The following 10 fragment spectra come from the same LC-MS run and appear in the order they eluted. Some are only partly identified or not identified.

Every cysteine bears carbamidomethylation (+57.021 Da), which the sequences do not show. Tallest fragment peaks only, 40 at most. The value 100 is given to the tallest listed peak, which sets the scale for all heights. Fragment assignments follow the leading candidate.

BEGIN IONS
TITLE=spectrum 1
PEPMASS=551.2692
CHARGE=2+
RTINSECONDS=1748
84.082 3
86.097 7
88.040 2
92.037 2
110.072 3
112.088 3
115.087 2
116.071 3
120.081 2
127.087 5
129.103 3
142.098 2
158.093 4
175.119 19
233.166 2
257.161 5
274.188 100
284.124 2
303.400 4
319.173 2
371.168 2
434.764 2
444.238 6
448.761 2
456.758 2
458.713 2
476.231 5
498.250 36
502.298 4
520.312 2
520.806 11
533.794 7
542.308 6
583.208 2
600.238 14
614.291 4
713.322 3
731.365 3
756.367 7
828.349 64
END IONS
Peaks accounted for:
86.10: immonium L/I
88.04: immonium D
112.09: immonium R-NH3
158.09: y1-NH3
175.12: y1
257.16: y2-NH3
274.19: y2
371.17: b3
444.24: y7 2+
502.30: y4
583.21: b5-NH3
600.24: b5
713.32: b6
731.37: y6
828.35: b7
Ranking:
  [+27.9949]-ADRNDIDVR: 80%
  none of these: 20%

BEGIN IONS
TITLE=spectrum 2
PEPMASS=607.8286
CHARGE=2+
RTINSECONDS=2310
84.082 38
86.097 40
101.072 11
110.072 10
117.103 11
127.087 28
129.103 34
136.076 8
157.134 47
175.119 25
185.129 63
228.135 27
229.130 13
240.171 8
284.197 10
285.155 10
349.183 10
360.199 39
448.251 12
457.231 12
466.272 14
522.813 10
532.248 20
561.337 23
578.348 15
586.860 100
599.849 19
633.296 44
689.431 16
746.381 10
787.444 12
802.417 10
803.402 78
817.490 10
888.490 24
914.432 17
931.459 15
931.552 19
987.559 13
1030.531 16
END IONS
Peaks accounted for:
86.10: immonium L/I
101.07: immonium Q
157.13: a2
175.12: y1
185.13: b2
228.14: internal VQ
284.20: b3
285.16: internal VQG
360.20: y3
457.23: y9-H2O 2+
532.25: y5
633.30: y6
746.38: y7
803.40: y8
914.43: y9-NH3
931.46: y9
1030.53: y10
Ranking:
  AIVQGITGN[+0.9840]QGR: 95%
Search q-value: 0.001 | Order not fixed by the main ion series: A1-I2, G8-N9, Q10-G11

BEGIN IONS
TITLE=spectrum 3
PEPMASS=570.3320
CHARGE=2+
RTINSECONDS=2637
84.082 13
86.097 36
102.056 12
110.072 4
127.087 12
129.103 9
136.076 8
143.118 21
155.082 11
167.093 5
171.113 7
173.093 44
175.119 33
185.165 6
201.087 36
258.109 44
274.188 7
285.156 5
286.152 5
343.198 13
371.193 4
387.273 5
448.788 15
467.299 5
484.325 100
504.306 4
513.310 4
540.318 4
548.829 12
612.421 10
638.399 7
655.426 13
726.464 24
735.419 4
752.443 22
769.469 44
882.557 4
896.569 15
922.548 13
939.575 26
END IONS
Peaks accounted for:
86.10: immonium L/I
102.06: immonium E
143.12: internal GL-CO
171.11: internal GL
173.09: a2
175.12: y1
201.09: b2
258.11: b3
274.19: y2
285.16: internal GLN
286.15: internal NK[+43.0058]
343.20: a4
371.19: b4
387.27: y3
467.30: y4-NH3
484.33: y4
638.40: y5-NH3
655.43: y5
752.44: y6-NH3
769.47: y6
882.56: y7
922.55: y8-NH3
939.58: y8
Ranking:
  AEGLNK[+43.0058]PIVR: 90%
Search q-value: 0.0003 | Order not fixed by the main ion series: A1-E2

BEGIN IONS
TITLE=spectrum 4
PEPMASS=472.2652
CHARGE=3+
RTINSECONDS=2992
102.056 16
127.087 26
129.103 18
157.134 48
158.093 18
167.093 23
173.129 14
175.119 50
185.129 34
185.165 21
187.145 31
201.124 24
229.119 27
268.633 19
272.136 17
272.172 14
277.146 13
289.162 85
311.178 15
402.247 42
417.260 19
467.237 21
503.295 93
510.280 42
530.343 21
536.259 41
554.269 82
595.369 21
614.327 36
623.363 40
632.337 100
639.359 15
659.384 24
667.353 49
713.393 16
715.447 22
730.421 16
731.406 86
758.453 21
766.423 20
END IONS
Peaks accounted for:
102.06: immonium E
158.09: y1-NH3
173.13: internal SI-CO
175.12: y1
201.12: internal SI
229.12: internal VE
272.14: y3-NH3
277.15: b5-H2O 2+
289.16: y3
402.25: y4
467.24: b4-NH3
503.30: y5
554.27: b5-NH3
614.33: y6-H2O
632.34: y6
667.35: b6-NH3
713.39: y7-H2O
731.41: y7
766.42: b7-NH3
Ranking:
  [+43.0058]-RVGQSIVETIGGR: 85%
  none of these: 15%
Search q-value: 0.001 | Order not fixed by the main ion series: R1-I6

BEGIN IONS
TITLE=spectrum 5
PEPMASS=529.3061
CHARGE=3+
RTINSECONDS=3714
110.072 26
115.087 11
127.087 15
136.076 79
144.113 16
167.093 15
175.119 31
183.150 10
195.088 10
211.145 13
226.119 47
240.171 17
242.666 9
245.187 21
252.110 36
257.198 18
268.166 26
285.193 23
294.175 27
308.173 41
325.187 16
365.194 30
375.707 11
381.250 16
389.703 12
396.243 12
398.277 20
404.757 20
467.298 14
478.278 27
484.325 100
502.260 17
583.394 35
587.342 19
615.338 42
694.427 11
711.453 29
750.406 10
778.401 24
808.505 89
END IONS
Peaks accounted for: -
Ranking: none found

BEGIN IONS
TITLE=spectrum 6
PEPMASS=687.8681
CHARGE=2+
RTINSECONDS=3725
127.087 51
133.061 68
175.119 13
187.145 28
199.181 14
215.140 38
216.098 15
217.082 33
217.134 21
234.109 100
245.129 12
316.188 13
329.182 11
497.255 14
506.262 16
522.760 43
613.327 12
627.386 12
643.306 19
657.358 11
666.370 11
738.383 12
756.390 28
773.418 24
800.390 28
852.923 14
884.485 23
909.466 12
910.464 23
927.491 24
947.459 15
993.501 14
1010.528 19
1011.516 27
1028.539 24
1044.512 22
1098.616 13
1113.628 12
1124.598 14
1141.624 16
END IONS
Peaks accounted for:
133.06: y1
215.14: a2
216.10: y2-H2O
217.08: y2-NH3
234.11: y2
316.19: internal TLT
329.18: y3-H2O
506.26: b8-NH3 2+
613.33: b10-NH3 2+
643.31: b5
738.38: b6-H2O
756.39: b6
910.46: b7-NH3
927.49: b7
1010.53: b8-H2O
1011.52: b8-NH3
1028.54: b8
1113.63: a9
1124.60: b9-NH3
1141.62: b9
Ranking:
  ELRDELK[+43.0058]TLTN: 90%
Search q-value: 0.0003 | Source protein: GTP cyclohydrolase MptA (mptA, Q6M183) | Order not fixed by the main ion series: E1-E5

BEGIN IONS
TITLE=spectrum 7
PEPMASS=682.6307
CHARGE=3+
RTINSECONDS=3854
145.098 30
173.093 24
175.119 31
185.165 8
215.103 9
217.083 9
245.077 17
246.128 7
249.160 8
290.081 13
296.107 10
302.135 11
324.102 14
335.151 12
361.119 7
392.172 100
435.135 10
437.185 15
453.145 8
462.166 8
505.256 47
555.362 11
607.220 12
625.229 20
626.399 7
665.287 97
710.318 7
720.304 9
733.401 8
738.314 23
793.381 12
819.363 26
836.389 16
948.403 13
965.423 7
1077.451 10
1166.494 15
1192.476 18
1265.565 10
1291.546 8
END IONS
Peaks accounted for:
145.10: a2
173.09: b2
175.12: y1
215.10: internal VD
217.08: internal DE-CO
245.08: internal DE
290.08: internal EC
296.11: internal CY-CO
302.14: b3
324.10: internal CY
335.15: y2
361.12: internal AEC
392.17: y3
435.14: internal ECY-H2O
437.19: internal CYI
453.15: internal ECY
462.17: b4
505.26: y4
607.22: b5-H2O
625.23: b5
665.29: y5
710.32: a6
720.30: b6-H2O
738.31: b6
836.39: y6
948.40: y7-NH3
965.42: y7
1077.45: y8-NH3
1192.48: b10-H2O
1291.55: y10-NH3
Ranking:
  TAECYIVDEEK[+43.0058]CIGCR: 90%
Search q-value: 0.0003 | Order not fixed by the main ion series: T1-A2, V7-E9

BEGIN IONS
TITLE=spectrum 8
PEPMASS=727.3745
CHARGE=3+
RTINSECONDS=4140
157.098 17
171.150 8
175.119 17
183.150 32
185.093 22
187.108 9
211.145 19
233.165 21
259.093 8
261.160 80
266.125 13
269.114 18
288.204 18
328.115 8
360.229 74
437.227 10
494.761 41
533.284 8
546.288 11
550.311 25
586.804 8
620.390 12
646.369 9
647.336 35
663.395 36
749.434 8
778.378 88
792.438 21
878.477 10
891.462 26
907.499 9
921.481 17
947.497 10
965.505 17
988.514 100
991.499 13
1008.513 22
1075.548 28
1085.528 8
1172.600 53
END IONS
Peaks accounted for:
157.10: internal SP-CO
175.12: y1
183.15: internal PI-CO
185.09: internal SP
211.15: internal PI
259.09: internal EE
266.13: b2
288.20: y2
437.23: b3
494.76: y8 2+
533.28: b4-NH3
546.29: y4
550.31: b4
586.80: y10 2+
646.37: b5-NH3
647.34: y5
663.40: b5
778.38: y6
792.44: b6
891.46: y7
921.48: b7
988.51: y8
1008.51: b8
1075.55: y9
1172.60: y10
Ranking:
  HQK[+43.0058]LIEESPSPIMTEELR: 90%
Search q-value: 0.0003 | Order not fixed by the main ion series: H1-Q2

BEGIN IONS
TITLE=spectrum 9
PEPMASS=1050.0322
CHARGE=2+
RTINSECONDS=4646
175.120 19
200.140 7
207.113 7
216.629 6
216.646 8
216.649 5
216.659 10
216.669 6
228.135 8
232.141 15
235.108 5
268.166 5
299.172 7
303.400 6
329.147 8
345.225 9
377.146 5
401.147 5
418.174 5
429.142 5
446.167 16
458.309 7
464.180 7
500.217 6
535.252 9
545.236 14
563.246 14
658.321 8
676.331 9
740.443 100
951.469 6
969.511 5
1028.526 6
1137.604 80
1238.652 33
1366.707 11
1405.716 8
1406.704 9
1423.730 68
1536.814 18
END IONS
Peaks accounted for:
175.12: y1
200.14: internal NL-CO
207.11: a2
228.14: internal NL
232.14: y2
235.11: b2
299.17: internal IGQ
329.15: internal GGDV
345.23: y3
377.15: internal FGGD
446.17: b5-H2O
458.31: y4
464.18: b5
535.25: a6
545.24: b6-H2O
563.25: b6
658.32: b7-H2O
676.33: b7
740.44: y7
969.51: y9
1137.60: y11
1238.65: y12
1366.71: y13
1405.72: y14-H2O
1406.70: y14-NH3
1423.73: y14
1536.81: y15
Ranking:
  SFGGDVIGQTPANDPANLIGR: 99%
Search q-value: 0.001 | Source protein: Small ribosomal subunit protein eS1 (rps3ae, Q6LZG0) | Order not fixed by the main ion series: S1-F2, G3-D5, P11-A12, N13-D14, P15-N17

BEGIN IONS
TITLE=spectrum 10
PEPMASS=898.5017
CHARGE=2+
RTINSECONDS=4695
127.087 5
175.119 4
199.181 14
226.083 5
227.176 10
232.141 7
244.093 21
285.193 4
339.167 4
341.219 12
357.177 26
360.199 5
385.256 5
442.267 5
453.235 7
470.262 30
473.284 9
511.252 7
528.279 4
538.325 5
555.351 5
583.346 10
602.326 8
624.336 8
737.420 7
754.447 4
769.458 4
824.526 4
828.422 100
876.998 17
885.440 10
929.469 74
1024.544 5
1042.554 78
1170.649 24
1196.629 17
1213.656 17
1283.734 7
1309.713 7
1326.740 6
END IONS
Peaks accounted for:
175.12: y1
199.18: a2
226.08: internal NE-H2O
227.18: b2
232.14: y2
244.09: internal NE
285.19: internal LK[+43.0058]
339.17: internal INE-H2O
341.22: b3
357.18: internal INE
360.20: y3
442.27: a4
453.24: b4-NH3
470.26: b4
473.28: y4
528.28: internal NELK[+43.0058]
555.35: a5
583.35: b5
602.33: y5
737.42: b6-NH3
754.45: b6
828.42: y7
929.47: y8
1024.54: y9-H2O
1042.55: y9
1196.63: y10-NH3
1213.66: y10
1309.71: y11-NH3
1326.74: y11
Ranking:
  LINELK[+43.0058]LTPEELQGR: 90%
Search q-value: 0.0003 | Source protein: Elongation factor 2 (fusA, Q6LXI2) | Order not fixed by the main ion series: P9-E10

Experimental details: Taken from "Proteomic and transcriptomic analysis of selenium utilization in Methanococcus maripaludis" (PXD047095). The sample was sourced from Methanococcus maripaludis. Conditions of this sample: strain: JJ (DSM 2067); genome: CP026606; material: cells; medium: McSe medium. The sample was digested using trypsin. Note that the data were acquired on Q Exactive with HCD fragmentation.